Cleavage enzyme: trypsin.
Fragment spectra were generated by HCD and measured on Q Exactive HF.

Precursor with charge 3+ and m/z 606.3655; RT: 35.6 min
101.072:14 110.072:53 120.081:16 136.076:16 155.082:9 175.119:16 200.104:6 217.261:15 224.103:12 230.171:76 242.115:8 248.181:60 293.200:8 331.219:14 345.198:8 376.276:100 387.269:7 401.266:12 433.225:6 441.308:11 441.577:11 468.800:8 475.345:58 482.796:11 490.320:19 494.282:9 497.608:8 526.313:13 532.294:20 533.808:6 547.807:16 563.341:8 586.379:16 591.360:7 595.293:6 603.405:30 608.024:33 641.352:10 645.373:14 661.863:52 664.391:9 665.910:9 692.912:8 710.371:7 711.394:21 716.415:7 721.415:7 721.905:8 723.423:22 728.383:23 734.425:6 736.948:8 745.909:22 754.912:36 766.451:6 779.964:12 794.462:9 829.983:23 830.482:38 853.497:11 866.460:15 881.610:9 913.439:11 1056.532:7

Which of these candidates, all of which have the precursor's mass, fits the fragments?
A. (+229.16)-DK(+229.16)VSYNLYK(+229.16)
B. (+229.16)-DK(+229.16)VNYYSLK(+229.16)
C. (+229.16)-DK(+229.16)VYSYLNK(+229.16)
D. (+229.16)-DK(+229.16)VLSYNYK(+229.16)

Answer: C ((+229.16)-DK(+229.16)VYSYLNK(+229.16)). In terms of matched b and y ions, the counts are 6 for A, 5 for B, 11 for C and 5 for D.

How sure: 0.99
Ions assigned: 376.276 = y1, 230.171 = whole tag, 603.405 = y3, 490.320 = y2, 136.076 = Y immonium, 586.379 = y3-17, 526.313 = b5(2+), 401.266 = b3(2+), 853.497 = y5, 482.796 = b4(2+), 664.391 = b7(2+), 736.948 = y8(2+), 345.198 = b1, 721.415 = b8(2+)